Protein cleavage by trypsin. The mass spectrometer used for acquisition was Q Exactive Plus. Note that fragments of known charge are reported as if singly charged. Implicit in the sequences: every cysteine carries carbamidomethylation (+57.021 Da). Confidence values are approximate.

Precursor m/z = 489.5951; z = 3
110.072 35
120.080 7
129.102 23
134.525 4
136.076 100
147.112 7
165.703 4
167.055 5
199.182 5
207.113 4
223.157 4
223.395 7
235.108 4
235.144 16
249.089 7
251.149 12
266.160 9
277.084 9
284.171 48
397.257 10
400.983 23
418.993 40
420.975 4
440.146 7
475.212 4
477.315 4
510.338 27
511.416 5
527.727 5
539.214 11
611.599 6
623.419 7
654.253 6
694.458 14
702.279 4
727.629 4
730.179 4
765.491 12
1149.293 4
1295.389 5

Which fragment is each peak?
y1	147.112
y2	284.171
y3	397.257
y4	510.338
y5	623.419
y6	694.458
y7	765.491
b2	277.084
b3	440.146
b4	539.214
b5	702.279
y1-H2O	129.102
y2-H2O	266.160
a2	249.089
internal YA-CO	207.113
internal LH-CO	223.157
internal YA	235.108
internal LH	251.149
internal LLLH	477.315
immonium H	110.072
immonium Y	136.076

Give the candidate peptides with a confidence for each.
M[Oxidation]EYVYAALLLHK
Assignment confidence: secure, 99%